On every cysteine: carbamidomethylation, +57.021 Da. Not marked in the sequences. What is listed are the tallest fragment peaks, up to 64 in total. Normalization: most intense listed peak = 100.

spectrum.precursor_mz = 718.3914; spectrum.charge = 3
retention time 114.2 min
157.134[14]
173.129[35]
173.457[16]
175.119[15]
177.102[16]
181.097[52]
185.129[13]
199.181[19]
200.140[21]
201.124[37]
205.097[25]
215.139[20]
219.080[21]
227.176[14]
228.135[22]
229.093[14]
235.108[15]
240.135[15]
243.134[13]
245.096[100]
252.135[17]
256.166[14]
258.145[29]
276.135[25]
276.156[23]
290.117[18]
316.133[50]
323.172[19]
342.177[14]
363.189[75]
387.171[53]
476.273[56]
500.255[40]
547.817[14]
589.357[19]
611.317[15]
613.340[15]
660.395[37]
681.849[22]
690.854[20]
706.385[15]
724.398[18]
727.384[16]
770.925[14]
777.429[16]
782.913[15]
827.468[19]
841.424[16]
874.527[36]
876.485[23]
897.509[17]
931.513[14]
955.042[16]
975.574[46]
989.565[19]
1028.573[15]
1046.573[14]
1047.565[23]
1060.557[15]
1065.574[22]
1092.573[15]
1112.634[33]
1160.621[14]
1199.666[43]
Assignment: PM(+15.99)AAILNNLSHTTIAILSEK
Est. probability: 99%
Alternatives: none in contention
Modifications: oxidation on M2; Calculated mass: 2152.1562 Da; Error: -1.8 ppm; Intensity explained: 76%; Protein match: ABC transporter, substrate-binding protein, family 5 (oppA3, D5RBV3); Residues: 156-175; Taxon: Fusobacterium nucleatum; Order taken from the database: P1-M2, E19-K20
Marked peaks:
157.134  internal AI-CO
173.129  internal LS-CO
181.097  b2-CH4SO
185.129  internal AI
199.181  internal IL-CO
200.140  internal LN-CO
201.124  internal LS
215.139  internal TI
219.080  internal M(+15.99)A
227.176  internal IL
228.135  internal LN
229.093  internal NN
245.096  b2
252.135  b3-CH4SO
256.166  internal AAI
258.145  y2-H2O
276.156  y2
290.117  internal M(+15.99)AA
316.133  b3
323.172  b4-CH4SO
342.177  internal LNN
363.189  y3
387.171  b4
476.273  y4
500.255  b5
547.817  y10-H2O++
589.357  y5
613.340  b6
660.395  y6
681.849  b13-H2O++
690.854  b13++
727.384  b7
770.925  y14++
777.429  b8-CH4SO
782.913  b15++
827.468  y15++
841.424  b8
874.527  y8
955.042  y18++
975.574  y9
1112.634  y10
1199.666  y11

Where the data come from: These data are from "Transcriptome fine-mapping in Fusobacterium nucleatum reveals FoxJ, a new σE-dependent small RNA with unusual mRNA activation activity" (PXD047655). Species sampled: Fusobacterium nucleatum subsp. nucleatum ATCC 23726. Sample conditions: strain: ATCC 23726; material: cells; genome: NZ_CP028109.1. Digestion enzyme: trypsin. Instrument and fragmentation method: Orbitrap Fusion, HCD.